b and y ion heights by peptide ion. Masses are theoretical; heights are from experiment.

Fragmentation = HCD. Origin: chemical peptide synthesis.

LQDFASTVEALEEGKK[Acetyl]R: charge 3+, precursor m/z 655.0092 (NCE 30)
(175.119 70) = y1
(242.150 440) = b2
(345.224 70) = y2
(357.177 210) = b3
(451.259 20) = y7^2
(473.319 20) = y3
(486.777 30) = y8^2
(530.341 120) = y4
(551.299 80) = y9^2
(575.282 20) = b5
(600.833 90) = y10^2
(651.357 150) = y11^2
(659.383 130) = y5
(694.873 390) = y12^2
(730.391 400) = y13^2
(788.426 200) = y6
(803.925 280) = y14^2
(861.439 1000) = y15^2
(862.430 360) = b8
(901.510 160) = y7
(925.468 100) = y16^2
(972.547 180) = y8
(1101.590 260) = y9
(1200.658 100) = y10
(1301.706 40) = y11
(1388.738 30) = y12

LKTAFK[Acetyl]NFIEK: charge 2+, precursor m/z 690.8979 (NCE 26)
(147.113 80) = y1
(242.186 450) = b2
(276.155 120) = y2
(343.234 110) = b3
(389.239 50) = y3
(414.271 50) = b4
(484.266 20) = y7^2
(496.782 20) = b8^2
(536.308 40) = y4
(561.340 40) = b5
(570.308 50) = y9^2
(634.356 360) = y10^2
(650.351 120) = y5
(731.445 50) = b6
(820.456 140) = y6
(845.488 20) = b7
(967.525 230) = y7
(992.556 50) = b8
(1038.562 300) = y8
(1105.641 90) = b9
(1139.609 1000) = y9
(1234.683 80) = b10
(1267.704 10) = y10

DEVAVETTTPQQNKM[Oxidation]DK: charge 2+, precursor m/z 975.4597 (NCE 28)
(245.077 200) = b2
(344.145 400) = b3
(415.182 800) = b4
(514.251 400) = b5
(768.372 400) = y13^2
(803.891 400) = y14^2
(853.425 200) = y15^2
(1004.483 1000) = y8
(1105.531 200) = y9
(1206.578 200) = y10
(1307.626 400) = y11
(1436.669 400) = y12

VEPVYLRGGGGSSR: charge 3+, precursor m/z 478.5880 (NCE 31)
(175.119 20) = y1
(229.118 100) = b2
(367.189 10) = y8^2
(423.731 60) = y9^2
(505.262 490) = y10^2
(554.797 270) = y11^2
(577.269 30) = y7
(603.323 1000) = y12^2
(667.844 40) = y13^2

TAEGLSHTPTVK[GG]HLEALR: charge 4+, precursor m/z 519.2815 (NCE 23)
(173.092 220) = b2
(302.135 40) = b3
(399.193 20) = b8^2
(426.582 20) = y10^3
(534.962 30) = y13^3
(572.657 20) = y14^3
(591.664 290) = y15^3
(634.678 1000) = y16^3
(639.370 110) = y10^2
(658.357 180) = y17^3
(689.894 20) = y11^2
(696.331 10) = b7

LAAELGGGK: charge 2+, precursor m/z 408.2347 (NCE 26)
(185.128 340) = b2
(204.134 20) = y2
(256.166 40) = b3
(261.156 50) = y3
(316.174 10) = y7^2
(318.177 140) = y4
(385.208 20) = b4
(431.261 220) = y5
(560.304 150) = y6
(631.341 1000) = y7
(702.378 560) = y8

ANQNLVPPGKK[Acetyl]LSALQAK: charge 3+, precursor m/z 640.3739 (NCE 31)
(147.113 20) = y1
(186.087 30) = b2
(218.150 20) = y2
(314.146 20) = b3
(346.208 10) = y3
(428.189 10) = b4
(541.273 30) = b5
(591.864 110) = y11^2
(617.362 30) = y6
(640.390 1000) = y12^2
(689.924 80) = y13^2
(730.446 20) = y7
(746.466 20) = y14^2
(803.488 40) = y15^2
(867.517 10) = y16^2
(900.551 20) = y8
(1085.668 20) = y10
(1182.720 40) = y11
(1279.773 80) = y12

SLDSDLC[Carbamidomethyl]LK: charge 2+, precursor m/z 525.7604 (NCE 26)
(147.113 30) = y1
(201.123 260) = b2
(260.197 20) = y2
(316.150 70) = b3
(420.228 40) = y3
(482.244 20) = y8^2
(533.312 60) = y4
(648.339 60) = y5
(735.371 210) = y6
(850.398 1000) = y7

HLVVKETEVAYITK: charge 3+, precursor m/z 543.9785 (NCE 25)
(147.113 320) = y1
(248.160 330) = y2
(251.150 720) = b2
(350.219 100) = b3
(353.716 130) = b6^2
(361.245 100) = y3
(404.240 320) = b7^2
(449.287 280) = b4
(462.755 110) = y8^2
(468.761 100) = b8^2
(518.295 110) = b9^2
(524.308 190) = y4
(553.814 90) = b10^2
(577.382 90) = b5
(591.324 290) = y10^2
(595.345 480) = y5
(635.346 260) = b11^2
(640.858 100) = y11^2
(690.393 1000) = y12^2
(691.888 130) = b12^2
(694.413 500) = y6
(746.935 580) = y13^2
(823.456 270) = y7
(924.504 310) = y8